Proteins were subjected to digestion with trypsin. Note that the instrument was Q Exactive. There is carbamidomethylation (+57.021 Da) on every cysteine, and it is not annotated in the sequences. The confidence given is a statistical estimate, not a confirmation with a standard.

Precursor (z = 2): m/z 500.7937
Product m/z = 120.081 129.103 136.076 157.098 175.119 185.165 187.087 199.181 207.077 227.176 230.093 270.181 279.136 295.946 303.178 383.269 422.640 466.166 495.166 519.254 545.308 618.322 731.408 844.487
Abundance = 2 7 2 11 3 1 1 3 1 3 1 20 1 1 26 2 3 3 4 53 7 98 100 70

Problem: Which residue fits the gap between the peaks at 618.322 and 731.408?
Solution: The gap comes to 113.086. The residue that fits is leucine or isoleucine (L/I), residue mass 113.084.

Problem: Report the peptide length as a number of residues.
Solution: The peptide is 9 residues long.

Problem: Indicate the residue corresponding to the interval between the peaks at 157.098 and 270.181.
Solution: The residue matching the gap of 113.083 is leucine or isoleucine (L/I), residue mass 113.084.

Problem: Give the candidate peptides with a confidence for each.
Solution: [Carbamyl]-ILLVTDGAR - 0.85

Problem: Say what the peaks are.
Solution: 129.103 (a1); 157.098 (b1); 175.119 (y1); 199.181 (int LL-CO); 227.176 (int LL); 270.181 (b2); 303.178 (y3); 383.269 (b3); 519.254 (y5); 618.322 (y6); 731.408 (y7); 844.487 (y8)

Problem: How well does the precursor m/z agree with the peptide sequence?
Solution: theoretical_mz=500.7929; error=+1.6 ppm.

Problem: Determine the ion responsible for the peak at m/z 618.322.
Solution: What appears at m/z 618.322 is y6, namely the last 6 residues (VTDGAR), charge 1+.

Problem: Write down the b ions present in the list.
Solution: b1, b2 and b3.